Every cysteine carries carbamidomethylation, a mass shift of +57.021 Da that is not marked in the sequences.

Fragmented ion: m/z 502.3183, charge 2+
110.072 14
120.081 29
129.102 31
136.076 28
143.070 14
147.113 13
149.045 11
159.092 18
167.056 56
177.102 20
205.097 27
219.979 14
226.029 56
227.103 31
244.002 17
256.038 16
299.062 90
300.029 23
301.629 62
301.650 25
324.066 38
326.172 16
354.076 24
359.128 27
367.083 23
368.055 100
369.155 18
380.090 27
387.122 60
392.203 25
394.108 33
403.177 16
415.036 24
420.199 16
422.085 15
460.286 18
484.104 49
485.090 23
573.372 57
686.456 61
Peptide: GFILLATLR
Confidence: 99%
Alternative assignments: none
Mods: none
Molecular formula: C48H82N12O11
Monoisotopic mass: 1002.6226 Da
Error: -0.6 ppm
Measured neutral mass: 1002.622 Da
Peak labels:
* 460.286 = y4
* 573.372 = y5
* 686.456 = y6
* 205.097 = b2
* 177.102 = a2
* 120.081 = Imm-F

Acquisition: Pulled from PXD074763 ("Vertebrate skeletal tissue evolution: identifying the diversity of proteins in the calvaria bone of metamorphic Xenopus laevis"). Sample origin: Xenopus laevis. Recorded for this sample: material: calvaria bone (frontoparietal); time: stage NF60 (metamorphic tadpole). Protein cleavage by trypsin. MS used: Q Exactive HF-X. Fragment m/z values are singly charged equivalents where a charge could be assigned, and as recorded otherwise.